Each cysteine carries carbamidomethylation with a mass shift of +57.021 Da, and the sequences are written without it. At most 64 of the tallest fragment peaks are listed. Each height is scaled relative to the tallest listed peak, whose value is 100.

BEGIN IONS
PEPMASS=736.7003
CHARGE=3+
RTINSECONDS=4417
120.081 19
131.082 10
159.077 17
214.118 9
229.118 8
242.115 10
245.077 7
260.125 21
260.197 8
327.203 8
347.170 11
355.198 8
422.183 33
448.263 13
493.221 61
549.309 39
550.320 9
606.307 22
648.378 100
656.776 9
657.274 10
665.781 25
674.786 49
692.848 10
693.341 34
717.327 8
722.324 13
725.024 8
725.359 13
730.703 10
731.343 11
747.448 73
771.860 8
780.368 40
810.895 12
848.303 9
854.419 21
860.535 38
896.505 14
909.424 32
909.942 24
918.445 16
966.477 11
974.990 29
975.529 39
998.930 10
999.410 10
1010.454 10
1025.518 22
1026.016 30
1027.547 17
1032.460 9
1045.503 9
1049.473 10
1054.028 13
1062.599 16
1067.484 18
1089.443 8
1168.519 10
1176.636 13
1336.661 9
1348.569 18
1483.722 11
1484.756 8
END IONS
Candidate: TGTLQSHFCNSDLVVTGMIK
How sure: secure
PTMs: only the fixed ones
Mass error: +3.4 ppm
Matched intensity: 63%
Cleavages seen: 17 of 19
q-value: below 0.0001
Measured neutral mass: 2207.079 Da
Order not shown by the fragments: S11-D12, I19-K20
Assigned peaks:
F immonium: 120.081
a2: 131.082
b2: 159.077
int DL: 229.118
b3-H2O: 242.115
b3: 260.125
y2: 260.197
b4-H2O: 355.198
y4: 448.263
y5: 549.309
y6: 648.378
b12-H2O 2+: 665.781
b12 2+: 674.786
b13-H2O 2+: 722.324
b7: 725.359
p-H2O 3+: 730.703
y7: 747.448
b14-H2O 2+: 771.860
y14 2+: 810.895
y15 2+: 854.419
y8: 860.535
b17 2+: 909.424
y16-NH3 2+: 909.942
y16 2+: 918.445
y17-NH3 2+: 966.477
y17 2+: 974.990
y18 2+: 1025.518
y18 2+ iso1: 1026.016
b9: 1032.460
y19-NH3 2+: 1045.503
y19 2+: 1054.028
y10: 1062.599
y11: 1176.636
y12: 1336.661
b12: 1348.569
y13: 1483.722

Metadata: Digestion was done with trypsin. Tandem mass spectra were obtained on Orbitrap Fusion Lumos by means of HCD fragmentation.